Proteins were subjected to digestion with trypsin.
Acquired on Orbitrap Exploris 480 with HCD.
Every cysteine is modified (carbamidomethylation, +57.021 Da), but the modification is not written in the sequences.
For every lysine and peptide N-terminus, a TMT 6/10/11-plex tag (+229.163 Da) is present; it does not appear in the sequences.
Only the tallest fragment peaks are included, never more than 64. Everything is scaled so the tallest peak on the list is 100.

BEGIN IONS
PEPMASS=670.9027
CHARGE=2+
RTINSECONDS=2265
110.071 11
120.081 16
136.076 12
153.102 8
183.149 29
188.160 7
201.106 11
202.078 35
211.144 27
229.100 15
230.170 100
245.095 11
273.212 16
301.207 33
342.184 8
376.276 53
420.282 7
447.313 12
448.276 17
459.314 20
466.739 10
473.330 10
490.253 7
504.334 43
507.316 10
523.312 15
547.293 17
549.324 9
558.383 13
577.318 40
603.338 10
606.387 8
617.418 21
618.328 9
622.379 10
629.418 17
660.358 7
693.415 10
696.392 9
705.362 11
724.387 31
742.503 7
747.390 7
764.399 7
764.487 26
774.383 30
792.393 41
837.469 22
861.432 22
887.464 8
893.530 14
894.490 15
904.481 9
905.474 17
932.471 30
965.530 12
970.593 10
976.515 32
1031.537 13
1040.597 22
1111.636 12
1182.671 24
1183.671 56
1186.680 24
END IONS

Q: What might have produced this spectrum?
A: AFEFLGAK
Confidence: secure, 99%

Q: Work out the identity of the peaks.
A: 376.276 (y1); 447.313 (y2); 504.334 (y3); 617.418 (y4); 764.487 (y5); 893.530 (y6); 1040.597 (y7); 301.207 (b1); 448.276 (b2); 577.318 (b3); 724.387 (b4); 837.469 (b5); 894.490 (b6); 965.530 (b7); 273.212 (a1); 420.282 (a2); 549.324 (a3); 696.392 (a4); 120.081 (Imm-F); 230.170 (tag ion)